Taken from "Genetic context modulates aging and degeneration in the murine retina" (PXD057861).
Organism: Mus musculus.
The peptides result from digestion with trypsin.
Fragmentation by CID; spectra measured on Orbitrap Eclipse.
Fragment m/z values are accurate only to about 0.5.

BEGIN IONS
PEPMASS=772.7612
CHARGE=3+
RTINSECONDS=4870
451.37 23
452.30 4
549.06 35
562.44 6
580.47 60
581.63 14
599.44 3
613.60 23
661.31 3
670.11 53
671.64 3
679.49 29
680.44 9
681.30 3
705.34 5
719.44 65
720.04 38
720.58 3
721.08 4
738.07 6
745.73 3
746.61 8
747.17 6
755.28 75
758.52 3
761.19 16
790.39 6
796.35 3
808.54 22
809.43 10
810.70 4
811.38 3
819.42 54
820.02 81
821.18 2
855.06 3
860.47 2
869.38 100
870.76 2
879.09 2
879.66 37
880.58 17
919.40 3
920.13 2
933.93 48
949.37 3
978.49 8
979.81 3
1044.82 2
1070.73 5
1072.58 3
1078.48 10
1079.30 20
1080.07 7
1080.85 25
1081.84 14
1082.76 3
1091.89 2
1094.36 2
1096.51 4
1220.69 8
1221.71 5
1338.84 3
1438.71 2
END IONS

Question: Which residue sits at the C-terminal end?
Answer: K = lysine.

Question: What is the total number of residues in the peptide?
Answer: 15 residues.

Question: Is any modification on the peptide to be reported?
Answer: Yes: a TMTpro tag on the N-terminus and a TMTpro tag on K15.

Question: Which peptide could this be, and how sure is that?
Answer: (+304.21)-RGQFSTDELVAEVEK(+304.21) 0.99

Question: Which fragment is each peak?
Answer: 451.37 [y1] | 452.30 [y1 iso1] | 549.06 [b7++] | 562.44 [y2-H2O] | 580.47 [y2] | 581.63 [y2 iso1] | 613.60 [b8++] | 670.11 [b9++] | 679.49 [y3] | 680.44 [y3 iso1] | 755.28 [b11++] | 808.54 [y4] | 809.43 [y4 iso1] | 819.42 [b12++] | 869.38 [b13++] | 879.66 [y5] | 933.93 [b14++] | 1096.51 [b7] | 1220.69 [y8] | 1221.71 [y8 iso1] | 1338.84 [b9]